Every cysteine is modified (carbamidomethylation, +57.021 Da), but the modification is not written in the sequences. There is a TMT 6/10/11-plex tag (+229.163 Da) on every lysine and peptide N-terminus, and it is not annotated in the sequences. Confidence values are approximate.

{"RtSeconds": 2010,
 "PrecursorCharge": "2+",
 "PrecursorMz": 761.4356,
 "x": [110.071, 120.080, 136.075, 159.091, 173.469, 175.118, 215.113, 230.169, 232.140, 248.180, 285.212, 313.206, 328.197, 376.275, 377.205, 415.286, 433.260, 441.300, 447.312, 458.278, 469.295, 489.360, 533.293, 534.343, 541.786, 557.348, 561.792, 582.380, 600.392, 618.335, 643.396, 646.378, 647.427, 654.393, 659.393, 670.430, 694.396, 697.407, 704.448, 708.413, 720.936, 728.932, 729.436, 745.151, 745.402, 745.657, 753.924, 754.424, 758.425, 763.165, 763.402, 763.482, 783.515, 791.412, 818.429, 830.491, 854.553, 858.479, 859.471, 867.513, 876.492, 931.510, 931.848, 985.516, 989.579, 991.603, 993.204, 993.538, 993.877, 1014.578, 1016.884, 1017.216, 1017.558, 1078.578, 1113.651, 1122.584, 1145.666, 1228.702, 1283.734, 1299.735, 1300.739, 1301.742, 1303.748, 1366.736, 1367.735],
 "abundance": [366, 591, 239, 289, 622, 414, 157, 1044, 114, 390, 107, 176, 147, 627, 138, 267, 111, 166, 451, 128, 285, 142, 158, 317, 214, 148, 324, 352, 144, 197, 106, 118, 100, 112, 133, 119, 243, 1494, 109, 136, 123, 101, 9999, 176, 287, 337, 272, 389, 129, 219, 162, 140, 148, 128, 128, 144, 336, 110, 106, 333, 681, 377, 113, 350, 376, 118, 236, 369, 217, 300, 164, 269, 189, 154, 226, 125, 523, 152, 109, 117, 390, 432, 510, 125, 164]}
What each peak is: 175.118 y1, 232.140 y2, 704.448 y6, 876.492 y8, 989.579 y9, 1145.666 y11, 377.205 b1, 533.293 b3, 646.378 b4, 818.429 b6, 931.510 b7, 1078.578 b8, 215.113 y2-NH3, 328.197 y3-NH3, 859.471 y8-NH3, 469.295 b3-CH4SO, 582.380 b4-CH4SO, 697.407 b5-CH4SO, 754.424 b6-CH4SO, 867.513 b7-CH4SO, 1014.578 b8-CH4SO, 1113.651 b9-CH4SO, 729.436 prec-CH4SO^2, 120.080 Imm-F, 230.169 intact tag
Proposed sequence: M[+15.9949]GVLN[+0.9840]GLFVLGR
Confidence: 80%
Other contenders: another sequence or form [20%]
Neutral mass: 1520.857 Da

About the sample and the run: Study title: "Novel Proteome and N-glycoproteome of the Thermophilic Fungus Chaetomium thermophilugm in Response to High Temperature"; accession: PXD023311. Sampled organism(s): Thermochaetoides thermophila. The proteins were cleaved with trypsin. Measured on Q Exactive Plus (HCD).